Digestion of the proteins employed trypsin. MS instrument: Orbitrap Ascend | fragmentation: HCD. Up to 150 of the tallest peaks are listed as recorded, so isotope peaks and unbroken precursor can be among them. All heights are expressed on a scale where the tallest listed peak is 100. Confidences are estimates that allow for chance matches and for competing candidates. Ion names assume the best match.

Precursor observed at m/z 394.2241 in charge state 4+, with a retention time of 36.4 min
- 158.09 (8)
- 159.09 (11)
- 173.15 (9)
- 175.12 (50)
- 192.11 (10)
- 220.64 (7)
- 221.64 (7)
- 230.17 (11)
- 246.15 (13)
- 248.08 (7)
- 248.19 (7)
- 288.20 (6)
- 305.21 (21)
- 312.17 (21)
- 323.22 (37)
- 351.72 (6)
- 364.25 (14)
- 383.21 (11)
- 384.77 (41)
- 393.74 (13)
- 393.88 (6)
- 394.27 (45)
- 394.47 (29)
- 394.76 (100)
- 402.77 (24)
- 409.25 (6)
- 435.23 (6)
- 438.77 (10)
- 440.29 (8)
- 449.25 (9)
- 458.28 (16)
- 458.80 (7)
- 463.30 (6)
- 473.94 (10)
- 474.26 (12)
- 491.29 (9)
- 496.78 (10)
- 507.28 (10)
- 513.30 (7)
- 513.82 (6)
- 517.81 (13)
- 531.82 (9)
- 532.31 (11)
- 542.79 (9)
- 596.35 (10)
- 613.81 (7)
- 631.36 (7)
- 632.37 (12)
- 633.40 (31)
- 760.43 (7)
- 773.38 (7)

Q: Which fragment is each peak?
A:
y1 175.12
y2 246.15
y3 383.21
y7 773.38
b6^2 458.28
b7^2 531.82
b8^2 596.35
y1-NH3 158.09
tag ion 305.21

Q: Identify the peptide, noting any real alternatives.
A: [+304.2071]-RLQVGGFEHAR (prob. 0.98)

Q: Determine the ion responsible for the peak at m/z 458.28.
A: Identity of m/z 458.28: b6^2 - the first 6 residues (RLQVGG), charge 2+.